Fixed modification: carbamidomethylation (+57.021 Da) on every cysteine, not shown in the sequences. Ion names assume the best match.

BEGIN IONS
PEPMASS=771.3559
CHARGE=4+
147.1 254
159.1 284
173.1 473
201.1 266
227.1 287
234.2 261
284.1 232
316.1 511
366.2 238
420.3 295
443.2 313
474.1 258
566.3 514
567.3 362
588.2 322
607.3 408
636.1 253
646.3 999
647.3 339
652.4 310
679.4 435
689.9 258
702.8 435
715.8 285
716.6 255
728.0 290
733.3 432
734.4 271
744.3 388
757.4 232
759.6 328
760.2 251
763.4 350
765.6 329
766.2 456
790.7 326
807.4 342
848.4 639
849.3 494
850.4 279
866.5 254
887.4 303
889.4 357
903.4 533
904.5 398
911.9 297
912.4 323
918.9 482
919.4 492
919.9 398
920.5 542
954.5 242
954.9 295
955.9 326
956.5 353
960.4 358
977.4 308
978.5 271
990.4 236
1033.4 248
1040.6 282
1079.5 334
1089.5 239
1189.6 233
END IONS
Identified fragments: 147.1 = y1 +K, 234.2 = y2 +S, 420.3 = y3 +W, 646.3 = y5 +PE, 733.3 = y6 +S, 848.4 = y7 +D, 977.4 = y8 +E, 588.2 = y10(2+) +PT, 766.2 = y14(2+), 759.6 = y20(3+), 201.1 = b2 +TV, 316.1 = b3 +D, 566.3 = b5 +IH, 284.1 = b5(2+), 679.4 = b6 +L, 807.4 = b7 +Q, 1033.4 = b9 +PE, 919.4 = b16(2+), 954.9 = b17(2+) +A, 757.4 = y14-18(2+), 887.4 = b8-17, 173.1 = a2, 702.8 = b12(2+) or b19(3+), 159.1 = imm. W, 647.3 = y5 13C
Peptide: TVDIHLQPESM(ox)HFGLDAPTEDSPEWSK - firm
PTMs: oxidation on M11
Elemental formula: C135H200N34O47S
Mass error: -2.6 ppm
Matched intensity: 43%
Protein: Uncharacterized protein (Tery_1090, Q116W8)
Position in protein: 560-586
Protein's organism: Trichodesmium erythraeum
Observed mass: 3081.394 Da

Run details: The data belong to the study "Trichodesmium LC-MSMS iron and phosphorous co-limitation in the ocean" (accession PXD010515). The sample analysed here came from Trichodesmium erythraeum IMS101. The sample: strain: IMS101. Protease: trypsin. Note that the instrument was Orbitrap Fusion. Low-resolution MS/MS; allow 0.5 m/z on fragment masses.